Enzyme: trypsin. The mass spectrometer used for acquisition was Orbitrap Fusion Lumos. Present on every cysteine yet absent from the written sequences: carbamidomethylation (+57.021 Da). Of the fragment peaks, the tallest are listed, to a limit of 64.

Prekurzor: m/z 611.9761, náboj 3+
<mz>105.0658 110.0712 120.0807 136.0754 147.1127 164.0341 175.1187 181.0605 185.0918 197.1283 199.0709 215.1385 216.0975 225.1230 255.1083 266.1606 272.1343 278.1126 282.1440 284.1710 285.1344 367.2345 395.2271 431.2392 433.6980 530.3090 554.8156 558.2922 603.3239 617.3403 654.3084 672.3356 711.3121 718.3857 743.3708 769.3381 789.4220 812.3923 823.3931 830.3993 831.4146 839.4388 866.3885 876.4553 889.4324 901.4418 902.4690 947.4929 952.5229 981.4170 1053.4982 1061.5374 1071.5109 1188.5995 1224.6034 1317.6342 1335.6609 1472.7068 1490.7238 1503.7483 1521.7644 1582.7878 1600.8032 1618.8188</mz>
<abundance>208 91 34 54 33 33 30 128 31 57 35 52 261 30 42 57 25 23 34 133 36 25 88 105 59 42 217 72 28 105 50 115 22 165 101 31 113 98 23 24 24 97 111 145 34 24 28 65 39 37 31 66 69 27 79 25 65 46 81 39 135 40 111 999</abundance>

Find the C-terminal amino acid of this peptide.
Residue: lysine (K).

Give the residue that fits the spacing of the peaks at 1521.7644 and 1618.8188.
The gap is 97.0544, which matches proline (P), residue mass 97.0528.

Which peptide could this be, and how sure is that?
  SQPPSIYNASATSVFHK (99%)

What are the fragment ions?
110.0712 → H immonium
120.0807 → F immonium
136.0754 → Y immonium
147.1127 → y1
185.0918 → internal PS
199.0709 → b2-17
216.0975 → b2
266.1606 → y2-18
278.1126 → internal YN
282.1440 → internal PPS
284.1710 → y2
285.1344 → internal FH
395.2271 → internal PPSI
431.2392 → y3
530.3090 → y4
558.2922 → internal PPSIY
617.3403 → y5
672.3356 → internal PPSIYN
718.3857 → y6
789.4220 → y7
876.4553 → y8
947.4929 → y9
1061.5374 → y10
1224.6034 → y11
1503.7483 → y14-18
1521.7644 → y14
1600.8032 → y15-18
1618.8188 → y15

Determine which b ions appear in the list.
b2.

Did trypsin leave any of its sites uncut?
There are none.

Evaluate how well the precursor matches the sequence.
Taking 611.9758 as the calculated m/z, the error equals +0.4 ppm.

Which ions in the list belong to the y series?
y1, y2, y3, y4, y5, y6, y7, y8, y9, y10, y11, y14 and y15.